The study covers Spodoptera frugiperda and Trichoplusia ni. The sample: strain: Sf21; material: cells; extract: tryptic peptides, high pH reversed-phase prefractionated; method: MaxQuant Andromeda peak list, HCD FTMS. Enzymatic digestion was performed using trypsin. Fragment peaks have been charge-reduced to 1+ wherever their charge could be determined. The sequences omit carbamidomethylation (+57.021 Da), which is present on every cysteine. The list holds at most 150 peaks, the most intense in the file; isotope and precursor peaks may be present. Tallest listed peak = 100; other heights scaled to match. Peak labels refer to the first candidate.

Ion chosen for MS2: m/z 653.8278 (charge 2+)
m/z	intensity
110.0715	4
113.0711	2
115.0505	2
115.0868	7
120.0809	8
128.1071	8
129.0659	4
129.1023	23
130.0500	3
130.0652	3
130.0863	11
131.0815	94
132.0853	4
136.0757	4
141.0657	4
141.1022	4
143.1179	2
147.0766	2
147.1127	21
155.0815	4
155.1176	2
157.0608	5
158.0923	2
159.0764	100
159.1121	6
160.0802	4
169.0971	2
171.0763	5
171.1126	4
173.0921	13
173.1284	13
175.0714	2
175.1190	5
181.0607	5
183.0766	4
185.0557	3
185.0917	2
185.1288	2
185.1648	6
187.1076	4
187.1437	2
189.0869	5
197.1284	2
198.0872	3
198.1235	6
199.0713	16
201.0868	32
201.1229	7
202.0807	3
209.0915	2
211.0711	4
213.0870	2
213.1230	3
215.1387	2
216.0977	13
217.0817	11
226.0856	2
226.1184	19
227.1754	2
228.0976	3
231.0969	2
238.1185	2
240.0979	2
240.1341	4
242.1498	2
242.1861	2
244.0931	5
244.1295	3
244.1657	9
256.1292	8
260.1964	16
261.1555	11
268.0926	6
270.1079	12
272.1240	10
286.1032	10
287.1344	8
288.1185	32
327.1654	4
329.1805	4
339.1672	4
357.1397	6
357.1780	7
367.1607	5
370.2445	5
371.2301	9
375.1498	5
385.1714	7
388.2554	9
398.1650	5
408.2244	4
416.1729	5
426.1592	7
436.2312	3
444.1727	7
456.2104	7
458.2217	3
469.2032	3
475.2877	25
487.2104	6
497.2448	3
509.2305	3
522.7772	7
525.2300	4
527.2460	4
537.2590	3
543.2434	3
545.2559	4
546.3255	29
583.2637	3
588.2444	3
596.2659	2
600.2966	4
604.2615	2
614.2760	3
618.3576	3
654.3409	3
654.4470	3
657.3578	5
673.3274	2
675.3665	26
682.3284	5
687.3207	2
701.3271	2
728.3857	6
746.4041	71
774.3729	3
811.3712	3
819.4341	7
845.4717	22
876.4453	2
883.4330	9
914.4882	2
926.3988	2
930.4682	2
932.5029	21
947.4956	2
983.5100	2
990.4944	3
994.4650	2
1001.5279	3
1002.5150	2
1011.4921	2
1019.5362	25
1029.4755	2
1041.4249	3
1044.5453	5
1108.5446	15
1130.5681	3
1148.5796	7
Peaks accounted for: y1 = 147.11 | y2 = 260.20 | y3 = 388.26 | y4 = 475.29 | y5 = 546.33 | y6 = 675.37 | y7 = 746.40 | y8 = 845.47 | y9 = 932.50 | y10 = 1019.54 | y11 = 1148.58 | b2 = 159.08 | b3 = 288.12 | b4 = 375.15 | y1-H2O = 129.10 | y1-NH3 = 130.09 | y2-H2O = 242.19 | y3-H2O = 370.24 | y3-NH3 = 371.23 | y6-H2O = 657.36 | y6-H2O++ = 329.18 | y9-H2O = 914.49 | y10-H2O = 1001.53 | y10-NH3 = 1002.52 | y11-H2O = 1130.57 | b2-H2O = 141.07 | b3-H2O = 270.11 | b4-H2O = 357.14 | b5-H2O = 444.17 | b6-H2O = 543.24 | b7-H2O = 614.28 | a2 = 131.08 | internal VA-CO = 143.12 | internal SS-CO = 147.08 | internal SS-H2O = 157.06 | internal SV-CO = 159.11 | internal SV-H2O = 169.10 | internal VA = 171.11 | internal AE-CO = 173.09 | internal SS = 175.07 | internal AE-H2O = 183.08 | internal SV = 187.11 | internal ES-CO = 189.09 | internal SQ-H2O = 198.09 | internal ES-H2O = 199.07 | internal AE = 201.09 | internal SQ = 216.10 | internal ES = 217.08 | internal QL = 242.15 | internal AEA = 272.12 | internal ASQ = 287.13 | a2 iso1 = 132.09 | b2 iso1 = 160.08
First choice: SAESSVAEASQLK
Probability correct: 0.99
Modified residues: none
Molecular formula: C53H91N15O23
Monoisotopic mass: 1305.6412 Da
Bonds covered: 11 of 12
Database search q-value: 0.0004
Neutral mass: 1305.641 Da